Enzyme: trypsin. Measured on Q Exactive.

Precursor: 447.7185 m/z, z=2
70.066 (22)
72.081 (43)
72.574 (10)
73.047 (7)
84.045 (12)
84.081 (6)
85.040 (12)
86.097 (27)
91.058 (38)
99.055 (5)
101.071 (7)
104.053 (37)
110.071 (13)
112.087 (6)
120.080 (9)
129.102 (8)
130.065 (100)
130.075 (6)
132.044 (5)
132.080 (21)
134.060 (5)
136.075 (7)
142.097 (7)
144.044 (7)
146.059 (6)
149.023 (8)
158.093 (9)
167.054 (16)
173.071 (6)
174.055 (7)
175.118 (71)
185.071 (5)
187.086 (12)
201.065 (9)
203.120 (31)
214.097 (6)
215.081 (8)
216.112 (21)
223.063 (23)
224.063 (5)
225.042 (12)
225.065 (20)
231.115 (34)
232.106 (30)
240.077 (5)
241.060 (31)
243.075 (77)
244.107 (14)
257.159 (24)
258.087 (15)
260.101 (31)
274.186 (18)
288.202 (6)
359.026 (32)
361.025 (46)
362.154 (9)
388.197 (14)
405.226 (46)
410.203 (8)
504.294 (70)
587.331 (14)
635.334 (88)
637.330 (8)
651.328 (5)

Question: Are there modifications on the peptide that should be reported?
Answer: Yes, the peptide has oxidation on M3.

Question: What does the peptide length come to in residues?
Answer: 7 residues in total.

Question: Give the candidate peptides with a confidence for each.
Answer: GWM(+15.99)VMVR (0.95)

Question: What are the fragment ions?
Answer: y1+ 175.12; y4+ 504.29; y3+ 405.23; immonium V 72.08; immonium M 104.05; y2-NH3+ 257.16; a2+ 216.11; y2+ 274.19; y5-CH4SO+ 587.33; b2+ 244.11; y3-NH3+ 388.20; y1-NH3+ 158.09; immonium R-NH3 112.09; y5+ 651.33

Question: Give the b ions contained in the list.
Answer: b2.

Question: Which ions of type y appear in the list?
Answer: y1, y2, y3, y4 and y5.

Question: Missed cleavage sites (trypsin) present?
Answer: None present.